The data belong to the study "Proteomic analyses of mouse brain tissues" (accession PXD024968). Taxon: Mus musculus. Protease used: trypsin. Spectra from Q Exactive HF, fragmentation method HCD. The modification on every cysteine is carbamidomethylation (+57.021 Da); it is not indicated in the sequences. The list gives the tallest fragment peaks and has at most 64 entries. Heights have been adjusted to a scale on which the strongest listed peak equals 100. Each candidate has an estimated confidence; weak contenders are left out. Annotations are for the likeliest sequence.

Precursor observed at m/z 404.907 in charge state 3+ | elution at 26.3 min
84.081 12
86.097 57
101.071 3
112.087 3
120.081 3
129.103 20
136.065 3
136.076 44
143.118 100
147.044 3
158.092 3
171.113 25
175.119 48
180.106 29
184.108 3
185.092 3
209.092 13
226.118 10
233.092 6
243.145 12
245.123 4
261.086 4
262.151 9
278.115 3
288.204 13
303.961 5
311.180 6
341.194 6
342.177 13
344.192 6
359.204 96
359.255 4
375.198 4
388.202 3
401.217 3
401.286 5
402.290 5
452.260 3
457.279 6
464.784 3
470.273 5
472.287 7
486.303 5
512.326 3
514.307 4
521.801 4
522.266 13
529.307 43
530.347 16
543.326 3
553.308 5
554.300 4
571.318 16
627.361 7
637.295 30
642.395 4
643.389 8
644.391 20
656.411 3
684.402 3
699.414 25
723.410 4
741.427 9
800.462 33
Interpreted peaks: 175.119 -> y1 +R, 262.151 -> y2 +S, 359.204 -> y3 +P, 180.106 -> y3(2+), 472.287 -> y4 +L, 529.307 -> y5 +G, 642.395 -> y6 +I, 699.414 -> y7 +G, 800.462 -> y8 +T, 464.784 -> y9(2+) +K, 521.801 -> y10(2+) +N, 171.113 -> b2 +AV, 571.318 -> b6, 684.402 -> b7 +I, 741.427 -> b8 +G, 158.092 -> y1-NH3, 245.123 -> y2-NH3, 341.194 -> y3-H2O, 342.177 -> y3-NH3, 553.308 -> b6-H2O, 554.300 -> b6-NH3, 723.410 -> b8-H2O, 143.118 -> a2, 543.326 -> a6, 656.411 -> a7, 185.092 -> int PS, 243.145 -> int NK, 344.192 -> int NKT, 401.217 -> int NKTG, 84.081 -> imm. K-NH3, 86.097 -> imm. L/I, 112.087 -> imm. R-NH3
Call: AVNKTGIGLPSR - very strong, 99%
Modifications: none | Chemical formula: C52H93N17O16 | Monoisotopic mass: 1211.6986 Da | Explained intensity: 68% | Bond coverage: 10 of 11